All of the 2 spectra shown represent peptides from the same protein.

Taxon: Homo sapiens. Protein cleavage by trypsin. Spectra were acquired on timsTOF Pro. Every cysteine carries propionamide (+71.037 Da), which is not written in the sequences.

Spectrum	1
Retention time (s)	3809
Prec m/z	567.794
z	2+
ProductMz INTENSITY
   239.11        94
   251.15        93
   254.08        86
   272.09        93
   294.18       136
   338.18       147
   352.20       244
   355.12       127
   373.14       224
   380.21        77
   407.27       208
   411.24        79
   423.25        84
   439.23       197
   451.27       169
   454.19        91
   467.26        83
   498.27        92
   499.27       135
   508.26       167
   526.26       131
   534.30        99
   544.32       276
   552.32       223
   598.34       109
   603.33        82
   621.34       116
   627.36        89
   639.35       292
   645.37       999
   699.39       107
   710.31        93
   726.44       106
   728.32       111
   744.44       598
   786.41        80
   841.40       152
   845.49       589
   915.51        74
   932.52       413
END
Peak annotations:
239.11 internal-TH
251.15 internal-HL
272.09 b3-H2O
294.18 y2
338.18 internal-VTH
352.20 internal-THL
373.14 b4-H2O
407.27 y3
423.25 y7²⁺
439.23 internal-TVTH
451.27 internal-VTHL
499.27 internal-THLF
544.32 y4
627.36 y5-H2O
645.37 y5
710.31 b7-H2O
726.44 y6-H2O
728.32 b7
744.44 y6
841.40 b8
845.49 y7
932.52 y8
Hits:
* DSSTVTHLFK (very high, 99%)

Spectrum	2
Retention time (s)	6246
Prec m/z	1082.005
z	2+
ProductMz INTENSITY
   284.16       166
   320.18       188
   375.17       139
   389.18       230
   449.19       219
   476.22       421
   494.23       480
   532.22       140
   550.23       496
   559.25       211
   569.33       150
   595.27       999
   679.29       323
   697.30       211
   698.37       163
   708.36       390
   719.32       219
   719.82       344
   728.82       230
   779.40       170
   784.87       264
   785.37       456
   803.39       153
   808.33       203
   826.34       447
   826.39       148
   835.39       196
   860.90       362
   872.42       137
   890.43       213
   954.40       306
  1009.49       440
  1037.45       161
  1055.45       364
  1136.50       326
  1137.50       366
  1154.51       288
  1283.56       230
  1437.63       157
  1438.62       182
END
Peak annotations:
320.18 y3
375.17 internal-CLS
389.18 internal-ITC
449.19 b3
476.22 y4-H2O
494.23 y4
532.22 b4-H2O
550.23 b4
595.27 y5
679.29 b5-H2O
697.30 b5
708.36 y6
779.40 y7
808.33 b6-H2O
826.34 b6
954.40 b7
1009.49 y9
1037.45 b8-H2O
1055.45 b8
1136.50 b9-H2O
1137.50 b9-NH3
1154.51 b9
1283.56 b10
1437.63 b12-H2O
1438.62 b12-NH3
Hits:
* FDWTFEQTVETAITCLST (very high, 98%)

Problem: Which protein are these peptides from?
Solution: Proteasome subunit alpha type-6 (PSMA6, P60900).

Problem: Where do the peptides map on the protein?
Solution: DSSTVTHLFK (62-71), FDWTFEQTVETAITCLST (187-204).

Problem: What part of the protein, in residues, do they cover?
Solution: 28 of 246 residues; coverage 11%.